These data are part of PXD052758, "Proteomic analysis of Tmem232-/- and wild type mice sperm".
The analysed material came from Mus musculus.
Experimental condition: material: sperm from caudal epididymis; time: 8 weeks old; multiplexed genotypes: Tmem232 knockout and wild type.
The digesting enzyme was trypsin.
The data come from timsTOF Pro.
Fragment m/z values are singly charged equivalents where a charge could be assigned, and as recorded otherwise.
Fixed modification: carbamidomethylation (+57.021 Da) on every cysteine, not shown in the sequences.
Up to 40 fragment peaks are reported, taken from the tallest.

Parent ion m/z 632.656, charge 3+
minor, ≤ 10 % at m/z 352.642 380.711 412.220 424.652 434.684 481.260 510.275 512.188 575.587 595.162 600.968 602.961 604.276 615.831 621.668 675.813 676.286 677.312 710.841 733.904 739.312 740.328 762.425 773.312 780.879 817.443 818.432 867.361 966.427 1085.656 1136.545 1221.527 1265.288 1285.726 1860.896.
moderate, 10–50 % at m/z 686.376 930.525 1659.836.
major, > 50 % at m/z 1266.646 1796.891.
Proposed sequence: VHCDVQQVLGHLTHPR
Confidence: 99%
Chemical formula: C81H130N28O23S; Intensity explained: 42%; Protein match: Tubulin--tyrosine ligase-like protein 12 (Ttll12, Q3UDE2); Location: 302-317; Neutral mass: 1894.946 Da
Peak annotations:
380.711: y(6)²⁺
510.275: y(4)
512.188: b(4)
739.312: b(6)
817.443: y(7)
867.361: b(7)
930.525: y(8)
966.427: b(8)
1136.545: b(10)
1285.726: y(11)
1659.836: y(14)
1796.891: y(15)